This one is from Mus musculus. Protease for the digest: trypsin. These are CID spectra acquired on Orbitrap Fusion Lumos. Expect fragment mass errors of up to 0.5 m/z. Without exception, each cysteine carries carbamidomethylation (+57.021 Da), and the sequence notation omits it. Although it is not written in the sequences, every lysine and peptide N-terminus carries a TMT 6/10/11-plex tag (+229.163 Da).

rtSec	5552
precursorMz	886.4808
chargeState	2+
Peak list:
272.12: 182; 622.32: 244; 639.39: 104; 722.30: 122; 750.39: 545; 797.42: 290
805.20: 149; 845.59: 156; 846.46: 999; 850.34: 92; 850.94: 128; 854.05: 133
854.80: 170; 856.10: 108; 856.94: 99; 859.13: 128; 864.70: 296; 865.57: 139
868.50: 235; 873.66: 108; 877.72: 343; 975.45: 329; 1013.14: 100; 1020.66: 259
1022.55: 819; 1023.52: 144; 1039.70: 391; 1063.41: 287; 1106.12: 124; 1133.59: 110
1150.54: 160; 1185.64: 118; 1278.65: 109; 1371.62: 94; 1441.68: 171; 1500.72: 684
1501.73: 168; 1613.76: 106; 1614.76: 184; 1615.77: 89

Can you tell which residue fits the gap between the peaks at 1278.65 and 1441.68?
It works out to 163.03, which fits tyrosine (Y) (residue mass 163.06).

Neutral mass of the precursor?
The value is 1770.947 Da, the product of (m/z − 1.00728) and 2.

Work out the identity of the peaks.
1022.55 y9, 1500.72 b11, 750.39 b4, 877.72 p-H2O++, 975.45 b6, 797.42 y7, 622.32 b3, 272.12 y2, 1441.68 y12, 1501.73 b11 iso1, 1150.54 y10, 1023.52 y9 iso1, 722.30 a4, 1185.64 b8, 1133.59 y10-NH3, 1278.65 y11, 1371.62 b10

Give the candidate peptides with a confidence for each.
TYQQPQPLSVEPR - very strong